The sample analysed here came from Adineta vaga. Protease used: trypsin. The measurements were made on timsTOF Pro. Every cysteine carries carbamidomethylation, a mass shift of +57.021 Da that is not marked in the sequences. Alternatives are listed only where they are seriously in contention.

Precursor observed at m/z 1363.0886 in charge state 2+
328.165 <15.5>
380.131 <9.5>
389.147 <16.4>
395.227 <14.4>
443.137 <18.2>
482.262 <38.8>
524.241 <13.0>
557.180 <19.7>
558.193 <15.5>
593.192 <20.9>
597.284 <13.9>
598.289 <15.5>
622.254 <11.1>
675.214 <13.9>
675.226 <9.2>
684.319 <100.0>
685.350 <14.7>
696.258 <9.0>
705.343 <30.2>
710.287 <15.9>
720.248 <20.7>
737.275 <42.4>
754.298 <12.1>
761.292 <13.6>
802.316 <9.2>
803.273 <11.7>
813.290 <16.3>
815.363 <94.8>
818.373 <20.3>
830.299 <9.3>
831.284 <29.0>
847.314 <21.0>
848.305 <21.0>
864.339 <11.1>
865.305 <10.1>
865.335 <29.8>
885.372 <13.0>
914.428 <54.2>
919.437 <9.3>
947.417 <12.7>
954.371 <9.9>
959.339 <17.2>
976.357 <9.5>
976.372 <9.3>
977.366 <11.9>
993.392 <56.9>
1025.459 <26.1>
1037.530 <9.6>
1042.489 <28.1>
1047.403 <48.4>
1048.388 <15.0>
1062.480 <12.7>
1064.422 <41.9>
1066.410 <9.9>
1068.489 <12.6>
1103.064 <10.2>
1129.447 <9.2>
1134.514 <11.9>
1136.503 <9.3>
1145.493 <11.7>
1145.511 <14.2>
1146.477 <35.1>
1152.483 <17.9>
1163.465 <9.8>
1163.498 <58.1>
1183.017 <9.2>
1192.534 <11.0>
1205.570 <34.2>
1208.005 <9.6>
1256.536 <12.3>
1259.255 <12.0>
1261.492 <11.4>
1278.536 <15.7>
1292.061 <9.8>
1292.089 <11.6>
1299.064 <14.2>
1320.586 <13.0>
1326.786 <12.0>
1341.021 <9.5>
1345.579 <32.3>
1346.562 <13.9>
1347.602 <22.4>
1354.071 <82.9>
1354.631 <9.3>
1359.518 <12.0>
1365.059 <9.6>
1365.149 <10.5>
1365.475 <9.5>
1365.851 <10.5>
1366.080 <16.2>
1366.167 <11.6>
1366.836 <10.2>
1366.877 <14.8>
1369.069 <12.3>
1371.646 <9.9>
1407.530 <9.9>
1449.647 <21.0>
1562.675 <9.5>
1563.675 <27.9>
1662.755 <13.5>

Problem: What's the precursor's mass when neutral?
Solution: The m/z less the proton mass (1.00728), all multiplied by 2, is 2724.163 Da.

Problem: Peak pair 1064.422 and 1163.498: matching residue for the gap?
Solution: gap=99.076; residue=valine (V); residue mass=99.068

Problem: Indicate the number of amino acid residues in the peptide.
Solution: It has 23 residues.

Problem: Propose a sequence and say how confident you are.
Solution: QSEDNYQQAVNENYQVMSDSTFK [99%]

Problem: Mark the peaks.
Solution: 395.227 is y3; 443.137 is b4-17; 482.262 is y4; 557.180 is b5-17; 597.284 is y5; 684.319 is y6; 720.248 is b6-17; 737.275 is b6; 815.363 is y7; 847.314 is b7-18; 848.305 is b7-17; 865.335 is b7; 914.428 is y8; 976.372 is b8-17; 993.392 is b8; 1025.459 is y9-17; 1042.489 is y9; 1047.403 is b9-17; 1064.422 is b9; 1145.493 is b10-18; 1146.477 is b10-17; 1163.498 is b10; 1299.064 is y22(2+); 1354.071 is precursor-18(2+); 1562.675 is y13

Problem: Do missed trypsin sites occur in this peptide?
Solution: No, none.

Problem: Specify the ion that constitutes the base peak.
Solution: That peak, m/z 684.319, is y6: the last 6 residues (SDSTFK), charge 1+.